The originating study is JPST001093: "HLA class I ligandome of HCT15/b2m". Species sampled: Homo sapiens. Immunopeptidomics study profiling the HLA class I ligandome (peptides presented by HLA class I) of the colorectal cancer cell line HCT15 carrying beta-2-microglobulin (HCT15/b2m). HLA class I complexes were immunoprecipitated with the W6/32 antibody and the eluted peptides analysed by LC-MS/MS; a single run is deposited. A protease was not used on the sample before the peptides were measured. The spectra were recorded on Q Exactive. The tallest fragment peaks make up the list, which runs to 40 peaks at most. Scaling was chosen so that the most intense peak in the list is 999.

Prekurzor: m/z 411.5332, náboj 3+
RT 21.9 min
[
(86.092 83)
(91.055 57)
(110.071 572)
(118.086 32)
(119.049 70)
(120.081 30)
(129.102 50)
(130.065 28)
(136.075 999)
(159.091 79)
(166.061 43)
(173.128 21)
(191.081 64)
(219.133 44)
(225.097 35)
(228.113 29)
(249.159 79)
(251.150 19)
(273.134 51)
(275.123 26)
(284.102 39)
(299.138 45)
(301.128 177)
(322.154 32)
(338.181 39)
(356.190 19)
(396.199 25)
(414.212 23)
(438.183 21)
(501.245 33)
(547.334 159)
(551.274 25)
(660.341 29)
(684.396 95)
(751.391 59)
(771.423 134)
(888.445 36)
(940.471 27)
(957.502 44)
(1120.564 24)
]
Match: YYHHIYHTV, probability 0.99
Calculated mass: 1231.5774 Da
Precursor error: +0.3 ppm
Explained intensity: 61%
Bond coverage: 4 of 8
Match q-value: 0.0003
Identified fragments:
110.071 imm(H)
118.086 y1
136.075 imm(Y)
219.133 y2
251.150 internal HI
275.123 internal HH
299.138 a2
301.128 b4^2+
338.181 y3-H2O
356.190 y3
414.212 internal HIY
501.245 y4-H2O
551.274 internal YHHI
751.391 y6-H2O
888.445 y7-H2O
Probably co-isolated: LYWSHPRKF/3 at m/z 411.89, with y4 547.334, y5 684.396, y6 771.423, y7 957.502, y8 1120.564